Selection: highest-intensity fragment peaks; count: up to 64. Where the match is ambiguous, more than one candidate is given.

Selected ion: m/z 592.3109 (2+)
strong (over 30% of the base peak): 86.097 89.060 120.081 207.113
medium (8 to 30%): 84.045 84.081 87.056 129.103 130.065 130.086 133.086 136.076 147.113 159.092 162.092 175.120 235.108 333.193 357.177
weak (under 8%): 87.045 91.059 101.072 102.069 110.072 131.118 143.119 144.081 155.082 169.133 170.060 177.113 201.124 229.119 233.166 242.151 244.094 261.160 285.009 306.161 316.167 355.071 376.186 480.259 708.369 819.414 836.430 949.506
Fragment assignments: immonium Q-NH3 (84.045); immonium K-NH3 (84.081); immonium L/I (86.097); immonium Q (101.072); immonium F (120.081); y1-H2O (129.103); y1-NH3 (130.086); y1 (147.113); immonium W (159.092); internal DL-CO (201.124); a2 (207.113); internal DL (229.119); internal FL-CO (233.166); b2 (235.108); internal LQ (242.151); internal QD (244.094); internal FL (261.160); y2-NH3 (316.167); y2 (333.193); internal LQD (357.177); internal DLF (376.186); y3 (480.259); y5 (708.369); y6-NH3 (819.414); y6 (836.430); y7 (949.506)
First choice: SFLQDLFWK - 99%
Modifications: none; Chemical formula: C59H82N12O14; Calculated monoisotopic mass: 1182.6073 Da; Error: -0.1 ppm; Share of listed intensity explained: 75%; Bonds covered: 6 of 8; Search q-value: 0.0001; Residues the ladder does not order: S1-F2, D5-L6

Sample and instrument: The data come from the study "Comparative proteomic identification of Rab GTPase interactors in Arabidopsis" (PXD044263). Source organism: Arabidopsis thaliana. Sample details: strain: Col-0; material: roots; treatment: naphthyl acetic acid; dose: 5 µM; time: 3 days after treatment (17 days growth); medium: 0.3x Murashige and Skoog, 1% sucrose, liquid; extract: anti-GFP co-immunoprecipitation of crosslinked microsomes. Protease for the digest: trypsin. Spectra were acquired on Q Exactive.